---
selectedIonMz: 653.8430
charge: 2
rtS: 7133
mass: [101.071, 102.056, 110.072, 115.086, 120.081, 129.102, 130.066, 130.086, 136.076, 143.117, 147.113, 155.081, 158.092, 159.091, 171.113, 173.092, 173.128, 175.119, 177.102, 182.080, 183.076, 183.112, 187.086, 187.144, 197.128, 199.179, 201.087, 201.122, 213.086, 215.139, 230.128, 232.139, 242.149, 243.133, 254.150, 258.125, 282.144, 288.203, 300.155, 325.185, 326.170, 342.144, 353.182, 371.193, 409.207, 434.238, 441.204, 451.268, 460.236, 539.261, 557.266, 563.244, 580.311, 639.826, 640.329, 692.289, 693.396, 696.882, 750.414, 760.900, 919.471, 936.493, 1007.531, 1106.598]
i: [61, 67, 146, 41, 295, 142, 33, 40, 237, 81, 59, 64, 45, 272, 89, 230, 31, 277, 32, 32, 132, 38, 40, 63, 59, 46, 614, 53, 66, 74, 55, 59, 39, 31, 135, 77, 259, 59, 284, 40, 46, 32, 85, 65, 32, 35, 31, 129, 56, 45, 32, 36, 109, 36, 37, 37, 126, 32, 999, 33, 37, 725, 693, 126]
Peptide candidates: {"EAVAWGLEYLR": 0.99}
PTMs: none | Chemical formula: C61H91N15O17 | Calculated monoisotopic mass: 1305.6717 Da | Mass error: -0.2 ppm | Bonds covered: 9 of 10 | Protein match: Villin-like protein (Vill, Q91YD6) | Protein positions: 665-675 | Neutral mass: 1305.671 Da | Order not shown by the fragments: E1-A2
Annotation:
a1 102.06
immonium Y 136.08
internal-AV-CO 143.12
y1-NH3 158.09
immonium W 159.09
internal-AV 171.11
a2 173.09
y1 175.12
b2-H2O 183.08
b2 201.09
internal-LE-CO 215.14
internal-AW-CO 230.13
internal-AVA 242.15
internal-LE 243.13
internal-AW 258.13
b3-H2O 282.14
y2 288.20
b3 300.16
b4-H2O 353.18
b4 371.19
y3-NH3 434.24
y3 451.27
y7-NH3 2+ 460.24
b5-H2O 539.26
b5 557.27
y4 580.31
y5 693.40
y6 750.41
y7-NH3 919.47
y7 936.49
y8 1007.53
y9 1106.60

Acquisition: Origin (species): Mus musculus. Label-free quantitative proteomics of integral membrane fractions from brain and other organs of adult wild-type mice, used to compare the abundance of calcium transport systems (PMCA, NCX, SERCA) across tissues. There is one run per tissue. Sample details: genotype: wild type; material: kidney; extract: integral membrane fraction (carbonate-extracted); time: adult. Digestion protease: trypsin.